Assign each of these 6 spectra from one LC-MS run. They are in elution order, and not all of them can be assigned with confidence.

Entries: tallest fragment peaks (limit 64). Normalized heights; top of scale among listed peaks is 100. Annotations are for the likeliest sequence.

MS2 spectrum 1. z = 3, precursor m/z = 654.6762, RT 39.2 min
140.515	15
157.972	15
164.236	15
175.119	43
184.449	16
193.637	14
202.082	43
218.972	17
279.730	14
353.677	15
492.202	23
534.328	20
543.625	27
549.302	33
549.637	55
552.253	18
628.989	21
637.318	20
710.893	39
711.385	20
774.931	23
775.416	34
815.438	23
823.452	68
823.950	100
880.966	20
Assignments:
175.119: y1
202.082: b2
534.328: y9^2+
549.302: y14^3+
549.637: y14^3+ M+1
710.893: y12^2+
774.931: y13^2+
823.452: y14^2+
823.950: y14^2+ M+1
Match: SNNPQESHPAARVELRR with an M+1 precursor (confidence 85%)
Molecular formula: C80H133N31O27 | Calculated monoisotopic mass: 1959.9987 Da | Matched intensity: 57% | Neutral mass: 1961.007 Da (M+1 peak)

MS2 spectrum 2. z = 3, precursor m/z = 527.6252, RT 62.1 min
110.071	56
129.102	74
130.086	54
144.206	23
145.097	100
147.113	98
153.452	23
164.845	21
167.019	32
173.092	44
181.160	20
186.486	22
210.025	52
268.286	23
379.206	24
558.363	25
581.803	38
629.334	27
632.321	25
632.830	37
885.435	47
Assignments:
110.071: imm(H)
129.102: y1-18
130.086: y1-17
145.097: a2
147.113: y1
173.092: b2
379.206: internal HIQ
558.363: y5
632.321: b11^2+
885.435: b8
Match: TADNRVIDHIQAVK with an M+1 precursor (confidence 90%)
Molecular formula: C67H114N22O22 | Calculated monoisotopic mass: 1578.8478 Da | Matched intensity: 63% | Neutral mass: 1579.854 Da (M+1 peak)

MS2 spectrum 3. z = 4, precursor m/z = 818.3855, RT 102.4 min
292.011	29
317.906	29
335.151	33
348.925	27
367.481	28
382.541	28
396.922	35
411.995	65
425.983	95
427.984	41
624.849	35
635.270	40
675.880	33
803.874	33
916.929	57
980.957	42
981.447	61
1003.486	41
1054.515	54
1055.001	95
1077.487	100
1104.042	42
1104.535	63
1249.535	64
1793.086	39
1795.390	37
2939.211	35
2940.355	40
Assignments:
335.151: y2
635.270: y4
916.929: y16^2+
980.957: y17^2+
1054.515: y18^2+
1077.487: y9
1104.042: y19^2+
1104.535: y19^2+ M+1
1249.535: y11
Match: FSQGAVTGSNDVFQVQEVKGN[Deamidated]GGSQLYHC[Carbamidomethyl]R (confidence 85%)
Molecular formula: C139H212N42O48S | Calculated monoisotopic mass: 3269.5160 Da | Matched intensity: 37% | Neutral mass: 3269.513 Da

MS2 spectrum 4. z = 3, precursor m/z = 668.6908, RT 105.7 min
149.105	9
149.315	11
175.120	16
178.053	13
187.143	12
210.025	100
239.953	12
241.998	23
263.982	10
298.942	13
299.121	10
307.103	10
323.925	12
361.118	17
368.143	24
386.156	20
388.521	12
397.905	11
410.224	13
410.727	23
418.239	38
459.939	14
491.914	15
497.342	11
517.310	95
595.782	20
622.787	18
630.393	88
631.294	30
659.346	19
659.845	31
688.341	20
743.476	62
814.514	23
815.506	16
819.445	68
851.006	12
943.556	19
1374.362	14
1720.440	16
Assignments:
175.120: y1
361.118: internal C[Carbamidomethyl]EA
418.239: y4
517.310: y5
595.782: b10^2+
622.787: b11-17^2+
630.393: y6
631.294: b11^2+
743.476: y7
814.514: y8
943.556: y9
Match: N[Deamidated]GKRETLTC[Carbamidomethyl]EALLVSVGR (confidence 90%)
Molecular formula: C83H146N26O29S | Calculated monoisotopic mass: 2003.0470 Da | Matched intensity: 43% | Neutral mass: 2003.051 Da

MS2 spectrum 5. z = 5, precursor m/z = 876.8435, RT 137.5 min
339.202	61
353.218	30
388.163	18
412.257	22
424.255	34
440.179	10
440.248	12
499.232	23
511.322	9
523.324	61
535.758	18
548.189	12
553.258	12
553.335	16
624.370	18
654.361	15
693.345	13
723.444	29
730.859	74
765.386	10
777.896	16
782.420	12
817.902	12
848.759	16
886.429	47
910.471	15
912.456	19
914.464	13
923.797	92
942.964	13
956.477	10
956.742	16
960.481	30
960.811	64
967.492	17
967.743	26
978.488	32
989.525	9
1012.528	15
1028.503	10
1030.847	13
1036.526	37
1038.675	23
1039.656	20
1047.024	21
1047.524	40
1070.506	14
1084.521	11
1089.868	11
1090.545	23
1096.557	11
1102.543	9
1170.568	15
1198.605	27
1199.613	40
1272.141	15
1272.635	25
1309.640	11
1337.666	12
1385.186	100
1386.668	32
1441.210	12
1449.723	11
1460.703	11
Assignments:
339.202: internal PLQ
353.218: internal PAAL
388.163: internal MQQ
412.257: a5
424.255: internal PAALA
440.248: b5
499.232: internal QC[Carbamidomethyl]PL
523.324: internal PAALAV
553.335: b6
624.370: b7
723.444: b8
730.859: y11^2+
886.429: y14^2+
923.797: y23^3+
942.964: y15^2+
956.477: y7-17
978.488: y16^2+
1036.526: y26^3+
1047.024: y17^2+
1047.524: y17^2+ M+1
1089.868: y27^3+
1096.557: y18^2+
1102.543: y8
1198.605: y20^2+
1272.141: y21^2+
1272.635: y21^2+ M+1
1385.186: y23^2+
1460.703: y11
Match: VTPAALAVMQQC[Carbamidomethyl]PLQPEFGFVHALPVDSRDEILQEWER with an M+3 precursor (confidence 80%)
Neutral mass: 4379.181 Da (M+3 peak)

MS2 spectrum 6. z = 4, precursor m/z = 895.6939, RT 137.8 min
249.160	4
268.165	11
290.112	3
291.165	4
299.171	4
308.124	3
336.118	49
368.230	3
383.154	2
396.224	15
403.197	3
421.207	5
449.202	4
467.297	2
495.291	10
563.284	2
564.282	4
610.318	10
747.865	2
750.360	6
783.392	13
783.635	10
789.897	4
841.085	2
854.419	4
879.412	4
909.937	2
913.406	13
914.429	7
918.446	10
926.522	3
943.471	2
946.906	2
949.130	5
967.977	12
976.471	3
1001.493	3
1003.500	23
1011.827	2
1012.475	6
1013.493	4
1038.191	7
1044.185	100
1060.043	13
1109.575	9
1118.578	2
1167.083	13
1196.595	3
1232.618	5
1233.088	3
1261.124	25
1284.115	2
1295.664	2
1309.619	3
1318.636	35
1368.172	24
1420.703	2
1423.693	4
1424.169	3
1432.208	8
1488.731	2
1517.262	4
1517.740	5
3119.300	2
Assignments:
268.165: internal IPG
291.165: y3
299.171: internal GLQ
308.124: a3
336.118: b3
396.224: internal PGLQ
421.207: a4
449.202: b4
495.291: internal PGLQV
564.282: y5
610.318: internal PGLQVD
750.360: y6
789.897: y13^2+
841.085: y22^3+
854.419: y14^2+
879.412: y7
909.937: y15-17^2+
918.446: y15^2+
967.977: y16^2+
1003.500: y17^2+
1011.827: y27^3+
1044.185: y28^3+
1060.043: y18^2+
1109.575: y19^2+
1167.083: y20^2+
1232.618: y21^2+
1261.124: y22^2+
1309.619: y23-18^2+
1318.636: y23^2+
1368.172: y24^2+
1420.703: y11
1423.693: y25-17^2+
1432.208: y25^2+
1488.731: y26^2+
1517.262: y27^2+
Match: GDYIPGLQVDGMDVLAVQEGTRWAKEWC[Carbamidomethyl]LSGK with an M+1 precursor (confidence 99%)
Molecular formula: C158H244N42O49S2 | Calculated monoisotopic mass: 3577.7334 Da | Matched intensity: 78% | Neutral mass: 3578.746 Da (M+1 peak)

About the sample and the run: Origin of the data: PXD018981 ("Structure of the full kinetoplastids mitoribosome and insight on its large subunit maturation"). The study's record names Leishmania tarentolae and Trypanosoma cruzi cruzi. Proteolysis: trypsin. Analysis was carried out on Q Exactive.